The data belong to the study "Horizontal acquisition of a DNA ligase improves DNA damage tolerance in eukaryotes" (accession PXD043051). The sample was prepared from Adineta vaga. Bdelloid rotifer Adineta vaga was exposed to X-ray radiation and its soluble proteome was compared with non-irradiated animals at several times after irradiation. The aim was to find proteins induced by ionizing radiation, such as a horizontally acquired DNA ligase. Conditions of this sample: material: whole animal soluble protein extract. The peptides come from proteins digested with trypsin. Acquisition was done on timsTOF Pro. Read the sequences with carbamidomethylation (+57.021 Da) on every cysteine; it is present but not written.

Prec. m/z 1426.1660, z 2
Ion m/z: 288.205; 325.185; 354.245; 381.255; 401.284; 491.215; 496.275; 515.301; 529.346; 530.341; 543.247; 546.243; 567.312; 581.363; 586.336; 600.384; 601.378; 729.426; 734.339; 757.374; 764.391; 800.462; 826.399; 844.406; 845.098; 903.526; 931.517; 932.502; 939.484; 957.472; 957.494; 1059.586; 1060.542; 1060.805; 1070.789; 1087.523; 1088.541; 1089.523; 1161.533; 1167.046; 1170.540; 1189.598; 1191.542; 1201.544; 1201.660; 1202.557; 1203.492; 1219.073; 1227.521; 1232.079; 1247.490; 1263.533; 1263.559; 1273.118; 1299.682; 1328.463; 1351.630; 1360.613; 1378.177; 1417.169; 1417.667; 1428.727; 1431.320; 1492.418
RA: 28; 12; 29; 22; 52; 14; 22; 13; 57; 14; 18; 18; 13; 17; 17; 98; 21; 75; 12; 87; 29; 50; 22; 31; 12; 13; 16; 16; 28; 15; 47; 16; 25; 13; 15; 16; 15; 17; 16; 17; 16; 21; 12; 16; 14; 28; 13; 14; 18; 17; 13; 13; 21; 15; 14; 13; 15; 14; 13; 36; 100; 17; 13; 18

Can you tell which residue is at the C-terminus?
Residue: arginine (R).

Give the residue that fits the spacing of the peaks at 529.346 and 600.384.
The match is alanine (A): gap 71.038, residue mass 71.037.

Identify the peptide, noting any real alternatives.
{"LTLADAGDSIEDANFEEEMAEAQLLR": 0.99}

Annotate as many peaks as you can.
1417.67 is p-NH3(2+) | 600.38 is y5 | 757.37 is b8 | 729.43 is y6 | 529.35 is y4 | 401.28 is y3 | 800.46 is y7 | 957.49 is b10 | 1417.17 is p-H2O(2+) | 844.41 is b9 | 288.21 is y2 | 939.48 is b10-H2O | 1060.54 is y9 | 826.40 is b9-H2O | 496.28 is b5-H2O | 381.26 is b4-H2O | 1189.60 is y10 | 931.52 is y8 | 1201.54 is b12 | 1360.61 is y25-H2O(2+) | 567.31 is b6-H2O

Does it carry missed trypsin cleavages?
There are none.

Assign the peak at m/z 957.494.
The ion observed at m/z 957.494 is b10. It represents the first 10 residues (LTLADAGDSI), charge 1+.

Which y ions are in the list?
y2, y3, y4, y5, y6, y7, y8, y9 and y10.

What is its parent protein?
leucine--tRNA ligase (EDS130_LOCUS24054, A0A813UCY5, Adineta ricciae), residues 770 to 795 (shared; other genes: 1).